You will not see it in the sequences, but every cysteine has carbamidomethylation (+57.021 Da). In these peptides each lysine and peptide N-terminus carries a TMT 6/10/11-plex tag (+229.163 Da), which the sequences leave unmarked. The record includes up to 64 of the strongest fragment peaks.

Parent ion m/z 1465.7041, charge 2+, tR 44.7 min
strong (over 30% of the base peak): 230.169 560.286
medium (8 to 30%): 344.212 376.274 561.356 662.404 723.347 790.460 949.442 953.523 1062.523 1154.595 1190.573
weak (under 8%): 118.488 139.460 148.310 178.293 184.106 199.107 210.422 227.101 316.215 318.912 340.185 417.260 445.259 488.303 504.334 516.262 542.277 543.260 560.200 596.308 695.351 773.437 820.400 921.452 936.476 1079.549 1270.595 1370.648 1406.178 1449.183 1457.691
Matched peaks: int. PE-CO (199.107) | int. PE (227.101) | tag ion (230.169) | a1 (316.215) | int. PEL (340.185) | b1 (344.212) | y1 (376.274) | a2 (417.260) | b2 (445.259) | y2 (504.334) | b3-H2O (542.277) | b3-NH3 (543.260) | b3 (560.286) | y3 (561.356) | y4 (662.404) | a4 (695.351) | b4 (723.347) | y5-NH3 (773.437) | y5 (790.460) | b5 (820.400) | a6 (921.452) | b6 (949.442) | y6 (953.523) | b7 (1062.523) | y8 (1154.595) | b8 (1190.573)
Assignment: NTDYPELQQQNTDSNYQTGQK (firm, 99%)
Theoretical neutral mass: 2929.4096 Da
Error: -5.4 ppm
Matched intensity: 87%
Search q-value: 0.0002
Source protein: Golgin subfamily A member 5 (Golga5, Q9QYE6)
Measured neutral mass: 2929.394 Da

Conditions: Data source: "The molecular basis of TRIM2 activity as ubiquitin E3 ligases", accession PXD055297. Organisms in this study: Homo sapiens and Mus musculus. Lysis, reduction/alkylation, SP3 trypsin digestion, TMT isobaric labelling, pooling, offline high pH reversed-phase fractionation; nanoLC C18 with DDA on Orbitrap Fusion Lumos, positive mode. The sample: method: TMT isobaric labelling, high pH reversed-phase fractionation, nanoLC-MS/MS DDA; fraction: fraction 7. Protease: trypsin. Fragmentation = HCD.